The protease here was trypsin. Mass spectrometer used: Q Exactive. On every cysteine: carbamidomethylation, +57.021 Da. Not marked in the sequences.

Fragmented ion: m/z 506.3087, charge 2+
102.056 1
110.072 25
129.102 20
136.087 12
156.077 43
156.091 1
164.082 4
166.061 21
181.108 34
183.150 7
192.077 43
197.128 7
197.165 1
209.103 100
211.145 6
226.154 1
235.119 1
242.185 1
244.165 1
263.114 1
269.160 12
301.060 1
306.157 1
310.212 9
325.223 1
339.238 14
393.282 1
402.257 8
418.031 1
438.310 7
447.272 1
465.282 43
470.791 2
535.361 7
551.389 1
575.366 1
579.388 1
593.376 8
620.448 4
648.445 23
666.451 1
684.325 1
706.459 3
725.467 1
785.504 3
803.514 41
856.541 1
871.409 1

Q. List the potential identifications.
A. AHPLKPVIH (secure)

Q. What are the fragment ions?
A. imm(H) 110.072 | y1 156.077 | a2 181.108 | int PL-CO 183.150 | int PV 197.128 | b2 209.103 | int PL 211.145 | int KP 226.154 | int HP 235.119 | int LK 242.185 | y2 269.160 | b3 306.157 | int PVI 310.212 | int KPV 325.223 | int PLK 339.238 | y7 2+ 402.257 | int LKPV 438.310 | y4-H2O 447.272 | y4 465.282 | y8 2+ 470.791 | int PLKPV 535.361 | y5 593.376 | int PLKPVI 648.445 | y6 706.459 | y7 803.514 | b8 856.541

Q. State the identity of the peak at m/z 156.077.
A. At m/z 156.077: y1, corresponding to the last residue (H), charge 1+.